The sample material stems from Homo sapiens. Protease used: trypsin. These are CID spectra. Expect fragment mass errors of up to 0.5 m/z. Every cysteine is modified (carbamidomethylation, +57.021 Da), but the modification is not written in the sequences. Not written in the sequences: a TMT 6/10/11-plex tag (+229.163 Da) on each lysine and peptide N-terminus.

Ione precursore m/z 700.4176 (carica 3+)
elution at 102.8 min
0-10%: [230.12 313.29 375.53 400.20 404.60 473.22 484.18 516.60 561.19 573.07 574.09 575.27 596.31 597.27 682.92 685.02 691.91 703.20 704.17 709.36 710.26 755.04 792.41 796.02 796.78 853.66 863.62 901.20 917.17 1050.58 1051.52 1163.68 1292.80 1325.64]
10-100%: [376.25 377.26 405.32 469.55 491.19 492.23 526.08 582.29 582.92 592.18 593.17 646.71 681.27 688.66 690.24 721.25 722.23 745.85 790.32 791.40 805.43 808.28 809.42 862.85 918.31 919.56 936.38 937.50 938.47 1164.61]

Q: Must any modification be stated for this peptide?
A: None.

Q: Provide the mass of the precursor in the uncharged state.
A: 2098.231 Da; that is (m/z − 1.00728) times 3.

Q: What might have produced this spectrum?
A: GLPVLVELLQSETDK [0.99]

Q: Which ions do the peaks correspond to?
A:
  526.08 b8^2
  690.24 b11^2
  582.29 b9^2 or y8^2
  808.28 y5
  592.18 y3
  376.25 y1
  491.19 y2
  469.55 b7^2
  805.43 b13^2
  721.25 y4
  745.85 b12-H2O^2 or b12-NH3^2
  593.17 y3 isotope
  937.50 b7
  790.32 y5-H2O
  377.26 y1 isotope
  918.31 y6-H2O
  492.23 y2 isotope
  938.47 b7 isotope
  936.38 y6
  646.71 y9^2 or b10^2
  862.85 b14^2
  919.56 b7-H2O
  1050.58 b8
  596.31 b4
  709.36 b5
  400.20 b2
  473.22 y2-H2O
  1163.68 b9
  703.20 y4-H2O
  796.02 b13-H2O^2

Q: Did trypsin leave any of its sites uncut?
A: None were missed.

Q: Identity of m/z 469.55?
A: That peak, m/z 469.55, is b7^2: the first 7 residues (GLPVLVE), charge 2+.